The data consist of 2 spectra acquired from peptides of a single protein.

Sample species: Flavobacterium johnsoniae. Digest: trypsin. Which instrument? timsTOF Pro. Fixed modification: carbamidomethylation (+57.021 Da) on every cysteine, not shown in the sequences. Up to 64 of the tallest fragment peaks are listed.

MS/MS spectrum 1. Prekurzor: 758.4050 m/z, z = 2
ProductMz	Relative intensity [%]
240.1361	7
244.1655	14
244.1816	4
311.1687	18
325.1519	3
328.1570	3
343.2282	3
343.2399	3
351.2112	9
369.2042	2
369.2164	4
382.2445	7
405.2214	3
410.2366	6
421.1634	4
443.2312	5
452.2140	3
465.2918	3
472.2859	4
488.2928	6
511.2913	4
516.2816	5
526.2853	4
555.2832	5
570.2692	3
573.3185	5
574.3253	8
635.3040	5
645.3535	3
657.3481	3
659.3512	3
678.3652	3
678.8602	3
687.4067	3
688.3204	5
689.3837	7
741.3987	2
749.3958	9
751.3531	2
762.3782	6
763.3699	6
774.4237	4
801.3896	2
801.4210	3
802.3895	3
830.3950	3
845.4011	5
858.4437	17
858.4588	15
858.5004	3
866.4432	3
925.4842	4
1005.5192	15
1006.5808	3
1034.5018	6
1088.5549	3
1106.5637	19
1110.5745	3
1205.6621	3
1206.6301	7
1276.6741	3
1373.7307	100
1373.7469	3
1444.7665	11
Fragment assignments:
1373.7307: y13
1106.5637: y10
311.1687: b4
858.4588: y8
1005.5192: y9
244.1655: y2
1444.7665: y14
749.3958: precursor-18(2+)
240.1361: b3
382.2445: a5
410.2366: b5
516.2816: int(PAVTF)
573.3185: y5
511.2913: b6
472.2859: y4
925.4842: b10-18
678.8602: y13-17(2+)
1088.5549: y10-18
1205.6621: y11
801.4210: y7
343.2282: y3
830.3950: b9
678.3652: y13-18(2+)
1276.6741: y12
Best candidate: AAPAVTFGDITEVPK, 99%

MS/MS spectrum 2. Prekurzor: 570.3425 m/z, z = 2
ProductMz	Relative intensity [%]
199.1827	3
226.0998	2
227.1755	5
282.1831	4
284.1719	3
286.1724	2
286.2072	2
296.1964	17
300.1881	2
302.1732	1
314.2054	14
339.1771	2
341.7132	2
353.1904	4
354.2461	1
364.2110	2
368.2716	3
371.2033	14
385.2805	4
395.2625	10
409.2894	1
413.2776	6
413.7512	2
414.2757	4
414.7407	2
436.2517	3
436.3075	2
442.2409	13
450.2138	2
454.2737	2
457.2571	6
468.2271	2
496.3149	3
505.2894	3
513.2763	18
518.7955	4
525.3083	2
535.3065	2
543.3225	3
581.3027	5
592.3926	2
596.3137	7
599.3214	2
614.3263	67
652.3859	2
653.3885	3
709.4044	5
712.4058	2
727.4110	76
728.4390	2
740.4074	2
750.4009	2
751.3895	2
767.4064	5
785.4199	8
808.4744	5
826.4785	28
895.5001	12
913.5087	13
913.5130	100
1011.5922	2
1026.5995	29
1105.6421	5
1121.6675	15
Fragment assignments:
727.4110: y7
614.3263: y6
1026.5995: y10
826.4785: y8
513.2763: y5
296.1964: b3-18
314.2054: b3
371.2033: y3
442.2409: y4
913.5087: y9
895.5001: y9-18
395.2625: b4-18
596.3137: y6-18
457.2571: y9(2+)
413.2776: b4
227.1755: b2
709.4044: y7-18
808.4744: y8-18
385.2805: a4
353.1904: y3-18
199.1827: a2
284.1719: y2
505.2894: y10-17(2+)
364.2110: y7(2+)
Best candidate: LLSVLTAASHK, 99%

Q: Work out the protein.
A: RagB/SusD domain protein (Fjoh_0404, A5FMX2).

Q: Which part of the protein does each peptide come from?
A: LLSVLTAASHK (178-188), AAPAVTFGDITEVPK (437-451).

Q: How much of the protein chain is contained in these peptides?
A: 26 of 488 residues; coverage 5%.